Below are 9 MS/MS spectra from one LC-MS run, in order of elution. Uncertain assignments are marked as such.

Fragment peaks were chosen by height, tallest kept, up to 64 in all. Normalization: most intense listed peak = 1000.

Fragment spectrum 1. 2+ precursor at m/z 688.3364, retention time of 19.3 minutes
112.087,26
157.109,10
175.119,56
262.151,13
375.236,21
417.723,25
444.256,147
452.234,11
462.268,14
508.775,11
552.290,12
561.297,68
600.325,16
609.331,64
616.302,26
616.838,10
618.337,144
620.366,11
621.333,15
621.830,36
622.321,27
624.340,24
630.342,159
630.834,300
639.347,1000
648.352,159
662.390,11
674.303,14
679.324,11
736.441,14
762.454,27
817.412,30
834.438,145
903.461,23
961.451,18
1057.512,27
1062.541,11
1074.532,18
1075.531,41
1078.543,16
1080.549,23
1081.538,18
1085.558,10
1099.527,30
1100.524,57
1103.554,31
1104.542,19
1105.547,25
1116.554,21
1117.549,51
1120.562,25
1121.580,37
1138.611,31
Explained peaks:
- 175.12: y1 +R
- 262.15: y2 +S
- 375.24: y3 +L
- 662.39: b3 +(+304.21)-SNR
- 834.44: b5 +GD
- 417.72: b5²⁺
- 157.11: y1-H2O
- 444.26: y4-H3PO4
- 616.30: y6-H3PO4
- 817.41: b5-NH3
- 903.46: b6-H3PO4
- 452.23: b6-H3PO4²⁺
- 508.78: b7-H3PO4²⁺
- 552.29: b8-H3PO4²⁺
- 639.35: parent-H3PO4²⁺
- 679.32: parent-H2O²⁺
- 112.09: Imm-R-NH3
Ranking:
1. (+304.21)-SNRGDS(+79.97)LSR | secure, 99%

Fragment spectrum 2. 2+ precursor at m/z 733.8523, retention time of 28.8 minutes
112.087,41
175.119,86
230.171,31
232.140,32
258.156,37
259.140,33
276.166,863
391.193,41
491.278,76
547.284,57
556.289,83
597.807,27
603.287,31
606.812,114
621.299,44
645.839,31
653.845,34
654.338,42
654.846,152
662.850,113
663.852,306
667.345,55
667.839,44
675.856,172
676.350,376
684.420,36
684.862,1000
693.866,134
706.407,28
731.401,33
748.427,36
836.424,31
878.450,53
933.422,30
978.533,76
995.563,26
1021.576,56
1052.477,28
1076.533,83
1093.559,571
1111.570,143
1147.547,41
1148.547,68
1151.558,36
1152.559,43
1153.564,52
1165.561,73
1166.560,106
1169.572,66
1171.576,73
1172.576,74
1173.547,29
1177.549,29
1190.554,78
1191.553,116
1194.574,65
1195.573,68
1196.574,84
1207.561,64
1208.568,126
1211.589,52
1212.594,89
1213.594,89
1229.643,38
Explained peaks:
- 175.12: y1 +R
- 276.17: y2 +T
- 391.19: y3 +D
- 491.28: b2 +(+304.21)-GE
- 748.43: b4 +TR
- 258.16: y2-H2O
- 259.14: y2-NH3
- 621.30: y5-H3PO4
- 878.45: y7-H3PO4
- 731.40: b4-NH3
- 978.53: b6-H3PO4
- 1093.56: b7-H3PO4
- 547.28: b7-H3PO4²⁺
- 597.81: b8-H3PO4²⁺
- 684.86: parent-H3PO4²⁺
- 112.09: Imm-R-NH3
Ranking:
1. (+304.21)-GETRFT(+79.97)DTR | secure, 99%

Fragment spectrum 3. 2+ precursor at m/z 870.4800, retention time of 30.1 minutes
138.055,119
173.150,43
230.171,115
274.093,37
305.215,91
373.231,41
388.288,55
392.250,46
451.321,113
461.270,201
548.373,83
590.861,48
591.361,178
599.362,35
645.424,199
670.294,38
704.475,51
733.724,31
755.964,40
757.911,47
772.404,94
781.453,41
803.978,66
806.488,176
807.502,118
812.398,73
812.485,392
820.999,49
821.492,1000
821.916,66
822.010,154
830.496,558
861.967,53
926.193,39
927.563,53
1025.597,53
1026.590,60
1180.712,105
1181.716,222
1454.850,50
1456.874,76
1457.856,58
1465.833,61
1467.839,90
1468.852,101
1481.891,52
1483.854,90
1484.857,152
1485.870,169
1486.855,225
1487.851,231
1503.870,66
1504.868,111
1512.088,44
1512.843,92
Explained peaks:
- 451.32: y1 +K(+304.21)
- 548.37: y2 +P
- 645.42: y3 +P
- 830.50: y5 +GQ
- 927.56: y6 +P
- 1180.71: y8 +PR
- 590.86: y8²⁺
- 392.25: b1 +(+304.21)-S
- 812.40: b4 +S(+79.97)PR
- 461.27: b2-H3PO4
- 821.00: parent-H3PO4²⁺
- 305.22: cleaved tag
- 591.36: y8²⁺ M+1
- 1181.72: y8 M+1
Ranking:
1. (+304.21)-SS(+79.97)PRPGQPPK(+304.21) selected as M+1 | probable, 90%

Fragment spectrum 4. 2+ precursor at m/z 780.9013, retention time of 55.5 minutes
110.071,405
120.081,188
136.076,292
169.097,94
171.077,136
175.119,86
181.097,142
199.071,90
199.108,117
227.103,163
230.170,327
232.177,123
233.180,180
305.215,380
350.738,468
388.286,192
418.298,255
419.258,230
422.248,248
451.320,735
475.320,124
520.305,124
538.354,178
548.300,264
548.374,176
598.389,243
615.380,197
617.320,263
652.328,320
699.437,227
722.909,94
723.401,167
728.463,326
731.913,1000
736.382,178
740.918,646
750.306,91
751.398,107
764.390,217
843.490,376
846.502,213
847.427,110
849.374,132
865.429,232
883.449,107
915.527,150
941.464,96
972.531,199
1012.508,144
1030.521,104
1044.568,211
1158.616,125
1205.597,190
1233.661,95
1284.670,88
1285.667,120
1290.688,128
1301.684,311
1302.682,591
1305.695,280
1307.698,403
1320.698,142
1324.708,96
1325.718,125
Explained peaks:
- 451.32: y1 +K(+304.21)
- 598.39: y2 +F
- 699.44: y3 +T
- 846.50: y4 +F
- 419.26: b1 +(+304.21)-N
- 548.30: b2 +E
- 915.53: y5-H3PO4
- 1044.57: y6-H3PO4
- 617.32: b3-H3PO4
- 764.39: b4-H3PO4
- 1012.51: b6-H3PO4
- 520.31: a2
- 731.91: parent-H3PO4²⁺
- 120.08: Imm-F
- 305.22: cleaved tag
Ranking:
1. (+304.21)-NES(+79.97)FTFK(+304.21) | secure, 99%

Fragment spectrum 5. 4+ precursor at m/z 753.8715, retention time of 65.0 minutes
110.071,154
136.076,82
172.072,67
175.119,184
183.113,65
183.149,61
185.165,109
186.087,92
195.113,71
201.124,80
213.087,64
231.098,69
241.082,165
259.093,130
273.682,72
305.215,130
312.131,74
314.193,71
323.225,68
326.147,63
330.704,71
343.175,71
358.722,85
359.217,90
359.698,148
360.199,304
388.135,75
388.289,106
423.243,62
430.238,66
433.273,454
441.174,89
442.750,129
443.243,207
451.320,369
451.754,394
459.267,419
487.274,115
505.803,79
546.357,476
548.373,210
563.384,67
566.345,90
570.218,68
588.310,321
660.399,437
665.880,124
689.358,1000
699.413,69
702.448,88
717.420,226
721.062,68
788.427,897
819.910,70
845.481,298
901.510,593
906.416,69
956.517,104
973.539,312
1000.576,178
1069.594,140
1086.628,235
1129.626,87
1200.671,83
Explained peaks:
- 175.12: y1 +R
- 360.20: y3 +GQ
- 459.27: y4 +V
- 588.31: y5 +E
- 689.36: y6 +T
- 788.43: y7 +V
- 901.51: y8 +I
- 1000.58: y9 +V
- 1129.63: y10 +E
- 433.27: b2 +(+304.21)-GA
- 546.36: b3 +L
- 660.40: b4 +N
- 717.42: b5 +G
- 845.48: b6 +Q
- 973.54: b8 +GA
- 1086.63: b9 +L
- 1200.67: b10 +N
- 343.18: y3-NH3
- 442.75: y8-NH3²⁺
- 699.41: b5-H2O
- 956.52: b8-NH3
- 1069.59: b9-NH3
- 172.07: internal-NG
- 183.11: internal-VT-H2O
- 186.09: internal-GQ
- 201.12: internal-VT
- 213.09: internal-TE-H2O
- 231.10: internal-TE
- 241.08: internal-EE-H2O
- 259.09: internal-EE
- 388.14: internal-EEE
- 305.22: cleaved tag
Ranking:
1. (+304.21)-GALNGQGALNS(+79.97)QEEEEVIVTEVGQR selected as M+1 | probable, 95%

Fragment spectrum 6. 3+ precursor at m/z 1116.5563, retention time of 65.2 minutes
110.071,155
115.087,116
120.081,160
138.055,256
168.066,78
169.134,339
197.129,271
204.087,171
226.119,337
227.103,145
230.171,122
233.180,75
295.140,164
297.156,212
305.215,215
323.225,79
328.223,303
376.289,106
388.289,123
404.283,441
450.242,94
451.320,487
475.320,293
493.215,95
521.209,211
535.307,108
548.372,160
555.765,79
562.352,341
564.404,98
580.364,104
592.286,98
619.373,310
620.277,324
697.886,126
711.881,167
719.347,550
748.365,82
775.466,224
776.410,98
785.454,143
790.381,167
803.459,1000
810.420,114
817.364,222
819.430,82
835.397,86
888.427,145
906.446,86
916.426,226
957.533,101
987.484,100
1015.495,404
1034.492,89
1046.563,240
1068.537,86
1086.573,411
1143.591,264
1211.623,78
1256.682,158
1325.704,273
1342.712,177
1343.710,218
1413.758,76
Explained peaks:
- 328.22: y3 +PVL
- 1046.56: y10
- 1342.71: y13 +PQA
- 1413.76: y14 +A
- 404.28: b1 +(+304.21)-V
- 475.32: b2 +A
- 562.35: b3 +S
- 619.37: b4 +G
- 803.46: b6 +PS
- 957.53: b8 +PG
- 1086.57: b9 +E
- 1143.59: b10 +G
- 1256.68: b11 +I
- 1343.71: b12 +S
- 785.45: b6-H2O
- 1325.70: b12-H2O
- 376.29: a1
- 775.47: a6
- 226.12: internal-APG
- 297.16: internal-QAP
- 521.21: internal-PGDNH
- 620.28: internal-PGDNHV
- 110.07: Imm-H
- 305.22: cleaved tag
Ranking:
1. (+304.21)-VASGPSPGEGISPQS(+79.97)AQAPQAPGDNHVVPVL | uncertain, 45%
2. (+304.21)-VASGPSPGEGIS(+79.97)PQSAQAPQAPGDNHVVPVL | uncertain, 40%
Positional isomers that this scan does not fully resolve.

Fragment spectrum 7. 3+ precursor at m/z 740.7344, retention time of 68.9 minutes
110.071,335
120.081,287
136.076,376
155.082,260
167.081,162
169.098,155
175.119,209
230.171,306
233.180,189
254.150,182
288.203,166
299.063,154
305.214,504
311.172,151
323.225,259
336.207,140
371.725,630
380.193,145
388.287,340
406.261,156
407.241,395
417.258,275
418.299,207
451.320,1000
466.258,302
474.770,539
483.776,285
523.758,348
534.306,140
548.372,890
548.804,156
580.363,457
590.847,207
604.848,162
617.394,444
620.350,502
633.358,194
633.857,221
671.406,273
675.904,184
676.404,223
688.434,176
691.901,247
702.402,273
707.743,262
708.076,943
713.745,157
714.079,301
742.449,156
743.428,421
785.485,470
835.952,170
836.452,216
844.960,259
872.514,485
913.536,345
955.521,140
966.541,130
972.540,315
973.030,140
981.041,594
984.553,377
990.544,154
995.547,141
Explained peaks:
- 451.32: y1 +K(+304.21)
- 580.36: y2 +E
- 743.43: y3 +Y
- 913.54: y5 +GL
- 523.76: b5²⁺
- 417.26: b4-H3PO4²⁺
- 474.77: b5-H3PO4²⁺
- 604.85: b7-H3PO4²⁺
- 633.36: b8-H3PO4²⁺
- 835.95: b11-H3PO4²⁺
- 707.74: parent-H3PO4³⁺
- 120.08: Imm-F
- 136.08: Imm-Y
- 305.21: cleaved tag
- 633.86: b8-H3PO4²⁺ M+1
- 708.08: parent-H3PO4³⁺ M+1
- 836.45: b11-H3PO4²⁺ M+1
Ranking:
1. (+304.21)-RRFS(+79.97)DFLGLYEK(+304.21) selected as M+1 | secure, 99%

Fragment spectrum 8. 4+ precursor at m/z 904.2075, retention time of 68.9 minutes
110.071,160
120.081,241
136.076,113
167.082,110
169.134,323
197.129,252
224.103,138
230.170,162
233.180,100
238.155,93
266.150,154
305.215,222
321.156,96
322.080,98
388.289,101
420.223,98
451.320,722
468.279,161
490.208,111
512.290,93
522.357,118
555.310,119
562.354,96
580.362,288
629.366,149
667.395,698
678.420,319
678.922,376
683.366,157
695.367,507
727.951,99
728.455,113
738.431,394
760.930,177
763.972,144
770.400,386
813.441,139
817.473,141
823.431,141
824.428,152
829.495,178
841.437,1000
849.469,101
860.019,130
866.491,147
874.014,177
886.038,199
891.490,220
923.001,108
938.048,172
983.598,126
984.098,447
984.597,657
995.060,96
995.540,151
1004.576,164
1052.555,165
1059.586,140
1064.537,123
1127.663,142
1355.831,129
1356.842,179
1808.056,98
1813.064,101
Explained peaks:
- 451.32: y1 +K(+304.21)
- 580.36: y2 +E
- 667.40: y3 +S
- 738.43: y4 +A
- 866.49: y5 +Q
- 995.54: y6 +E
- 1052.56: y7 +G
- 695.37: b4
- 891.49: b6 +PV
- 1004.58: b7 +L
- 629.37: b9²⁺ +PR
- 923.00: b14²⁺
- 562.35: y2-H2O
- 849.47: y5-NH3
- 760.93: b12-H3PO4²⁺
- 817.47: b13-H3PO4²⁺
- 874.01: b14-H3PO4²⁺
- 938.05: b15-H3PO4²⁺
- 995.06: b16-H3PO4²⁺
- 1059.59: b17-H3PO4²⁺
- 120.08: Imm-F
- 305.22: cleaved tag
Ranking:
1. (+304.21)-GFGEPVLPRPPS(+79.97)LIQNEC(+57.02)GQGEQASEK(+304.21) selected as M+1 | secure, 98%

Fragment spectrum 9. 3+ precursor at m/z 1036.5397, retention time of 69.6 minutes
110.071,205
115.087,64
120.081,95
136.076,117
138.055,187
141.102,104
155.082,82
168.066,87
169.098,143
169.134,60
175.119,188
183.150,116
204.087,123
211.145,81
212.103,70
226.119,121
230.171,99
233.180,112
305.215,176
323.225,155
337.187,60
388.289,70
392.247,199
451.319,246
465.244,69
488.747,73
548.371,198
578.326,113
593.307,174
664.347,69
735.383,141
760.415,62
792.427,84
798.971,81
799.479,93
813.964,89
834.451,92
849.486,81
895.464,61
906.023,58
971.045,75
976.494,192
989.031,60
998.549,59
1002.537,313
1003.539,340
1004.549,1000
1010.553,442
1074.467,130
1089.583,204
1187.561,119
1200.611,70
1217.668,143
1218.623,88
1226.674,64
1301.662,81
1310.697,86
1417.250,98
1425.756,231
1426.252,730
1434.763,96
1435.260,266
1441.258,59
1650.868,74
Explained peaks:
- 175.12: y1 +R
- 593.31: y5
- 664.35: y6 +A
- 735.38: y7 +A
- 834.45: y8 +V
- 1002.54: y10 +PA
- 392.25: b1 +(+304.21)-S
- 578.33: b2 +W
- 895.46: b5 +PGY
- 1200.61: y12-H3PO4
- 1004.55: b16-H3PO4²⁺
- 337.19: internal-PPAA
- 136.08: Imm-Y
- 305.22: cleaved tag
- 1003.54: y10 M+1
Ranking:
1. (+304.21)-SWPGYVRPLPPAAIES(+79.97)PAVAAPAYSR | uncertain, 50%
2. (+304.21)-SWPGY(+79.97)VRPLPPAAIESPAVAAPAYSR | outside chance, 35%
Positional isomers that this scan does not fully resolve.

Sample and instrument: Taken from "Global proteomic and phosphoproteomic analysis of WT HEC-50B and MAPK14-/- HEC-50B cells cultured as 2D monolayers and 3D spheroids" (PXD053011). Organism of origin: Homo sapiens. Experimental condition: strain: HEC-50B; material: cells; time: 12 days culture; extract: phosphopeptides (Fe-NTA enrichment); mixed conditions: wild type and MAPK14 knockout, 2D monolayer and 3D spheroid; fraction: 4. Protein cleavage by trypsin. Spectra were recorded on Orbitrap Exploris 480 using HCD fragmentation.